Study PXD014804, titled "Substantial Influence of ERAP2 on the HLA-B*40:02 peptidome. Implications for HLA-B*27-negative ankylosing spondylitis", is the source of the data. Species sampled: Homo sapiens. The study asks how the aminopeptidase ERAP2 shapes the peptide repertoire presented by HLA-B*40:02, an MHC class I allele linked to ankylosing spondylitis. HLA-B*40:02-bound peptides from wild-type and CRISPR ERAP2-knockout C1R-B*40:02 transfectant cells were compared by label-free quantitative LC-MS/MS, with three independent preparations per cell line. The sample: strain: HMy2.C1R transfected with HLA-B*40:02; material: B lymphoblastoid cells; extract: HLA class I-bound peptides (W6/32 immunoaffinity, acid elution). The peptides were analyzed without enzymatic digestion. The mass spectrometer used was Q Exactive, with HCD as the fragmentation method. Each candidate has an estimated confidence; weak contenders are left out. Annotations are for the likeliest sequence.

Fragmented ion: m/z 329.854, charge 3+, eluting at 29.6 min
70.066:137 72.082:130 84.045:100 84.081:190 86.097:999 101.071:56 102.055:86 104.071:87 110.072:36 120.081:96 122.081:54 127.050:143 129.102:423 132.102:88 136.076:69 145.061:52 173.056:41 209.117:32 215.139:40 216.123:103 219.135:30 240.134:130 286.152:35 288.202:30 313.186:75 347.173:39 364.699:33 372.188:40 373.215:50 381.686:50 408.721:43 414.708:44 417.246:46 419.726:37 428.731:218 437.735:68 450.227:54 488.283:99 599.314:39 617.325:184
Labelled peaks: 84.05 (immonium E-H2O); 84.08 (immonium K-NH3); 86.10 (immonium L/I); 102.06 (immonium E); 132.10 (y1); 215.14 (a2); 286.15 (int ER); 288.20 (y2); 364.70 (y6-NH3++); 373.22 (y6++); 417.25 (y3); 419.73 (b7-H2O++); 428.73 (b7++); 437.74 (y7++); 488.28 (y4); 599.31 (y5-H2O); 617.33 (y5)
Possible sequences: {"LEKEAERL": "98%"}
Chemical formula: C42H74N12O15
Theoretical neutral mass: 986.5397 Da
Backbone bonds with an ion: 7 of 7